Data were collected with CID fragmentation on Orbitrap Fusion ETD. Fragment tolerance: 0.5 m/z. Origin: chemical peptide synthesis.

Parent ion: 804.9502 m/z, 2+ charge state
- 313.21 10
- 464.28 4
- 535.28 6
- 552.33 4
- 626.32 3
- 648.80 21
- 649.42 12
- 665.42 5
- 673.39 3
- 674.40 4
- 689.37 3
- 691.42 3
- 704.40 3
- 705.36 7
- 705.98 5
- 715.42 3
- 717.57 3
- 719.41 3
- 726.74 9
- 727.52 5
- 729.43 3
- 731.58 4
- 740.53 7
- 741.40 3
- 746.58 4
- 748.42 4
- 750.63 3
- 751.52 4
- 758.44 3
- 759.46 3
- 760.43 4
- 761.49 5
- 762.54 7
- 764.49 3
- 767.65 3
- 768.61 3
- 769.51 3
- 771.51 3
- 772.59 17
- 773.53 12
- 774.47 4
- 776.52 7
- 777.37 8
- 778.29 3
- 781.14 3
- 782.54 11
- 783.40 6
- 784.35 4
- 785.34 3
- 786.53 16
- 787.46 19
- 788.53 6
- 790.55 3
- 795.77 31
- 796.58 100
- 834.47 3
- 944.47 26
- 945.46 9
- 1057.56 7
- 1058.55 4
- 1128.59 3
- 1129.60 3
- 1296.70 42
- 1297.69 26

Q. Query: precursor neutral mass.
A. 1607.886 Da, found by subtracting 1.00728 from the m/z and multiplying the difference by 2.

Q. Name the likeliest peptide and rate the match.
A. QAIPAALPTYHLWK (prob. 99%)

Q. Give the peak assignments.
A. y(11)+ (1296.70) | parent-H2O++ (795.77) | y(7)+ (944.47) | y(11)+ isotope (1297.69) | y(11)++ (648.80) | b(3)+ (313.21) | y(7)+ isotope (945.46) | y(12)++ (705.36) | b(8)+ (762.54) | y(8)+ (1057.56) | b(6)-NH3+ (535.28) | b(7)+ (665.42) | y(8)+ isotope (1058.55) | b(6)+ (552.33) | b(5)-NH3+ (464.28) | y(9)+ (1128.59) | y(5)-NH3+ (729.43) | y(9)+ isotope (1129.60)

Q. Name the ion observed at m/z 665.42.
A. You are looking at b(7)+ at m/z 665.42, which corresponds to the first 7 residues (QAIPAAL), charge 1+.